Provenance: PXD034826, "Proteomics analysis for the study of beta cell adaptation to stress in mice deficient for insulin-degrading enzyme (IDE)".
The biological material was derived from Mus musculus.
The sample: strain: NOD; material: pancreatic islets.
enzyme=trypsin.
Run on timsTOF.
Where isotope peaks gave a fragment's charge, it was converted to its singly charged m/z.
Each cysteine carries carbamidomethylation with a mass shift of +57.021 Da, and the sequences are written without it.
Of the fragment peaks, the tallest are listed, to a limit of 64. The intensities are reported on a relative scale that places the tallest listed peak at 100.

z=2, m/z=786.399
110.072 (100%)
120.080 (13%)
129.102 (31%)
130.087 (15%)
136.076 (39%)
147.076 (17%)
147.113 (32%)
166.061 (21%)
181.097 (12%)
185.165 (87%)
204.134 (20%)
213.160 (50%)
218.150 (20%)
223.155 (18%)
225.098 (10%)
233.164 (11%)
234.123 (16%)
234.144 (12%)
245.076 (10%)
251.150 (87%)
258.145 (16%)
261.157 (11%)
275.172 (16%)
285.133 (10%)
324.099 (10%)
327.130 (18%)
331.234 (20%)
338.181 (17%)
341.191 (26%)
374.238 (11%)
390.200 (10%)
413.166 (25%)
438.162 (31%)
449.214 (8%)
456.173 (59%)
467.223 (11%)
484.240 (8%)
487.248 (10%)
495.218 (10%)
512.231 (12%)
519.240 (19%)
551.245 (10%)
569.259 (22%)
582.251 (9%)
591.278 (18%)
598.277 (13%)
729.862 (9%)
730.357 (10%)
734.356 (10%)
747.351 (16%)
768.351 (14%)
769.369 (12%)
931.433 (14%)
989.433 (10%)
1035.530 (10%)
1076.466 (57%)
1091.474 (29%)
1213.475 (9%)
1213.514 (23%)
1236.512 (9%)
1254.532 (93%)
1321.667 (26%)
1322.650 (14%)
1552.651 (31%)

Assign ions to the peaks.
imm. H: 110.07
b2: 251.15
y1: 147.11
y1-18: 129.10
y13: 1321.67
a2: 223.16
b3: 338.18
y1-17: 130.09
y2: 234.14
y10: 1035.53
y14^2+ iso1: 730.36
y14^2+: 729.86

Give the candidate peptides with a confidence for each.
LHSAQTSIQEATASK
How sure: 90%

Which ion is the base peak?
m/z 110.072 is identified as imm. H, representing the immonium ion of histidine.

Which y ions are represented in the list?
y1, y2, y10, y13 and y14.

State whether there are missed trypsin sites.
It has none.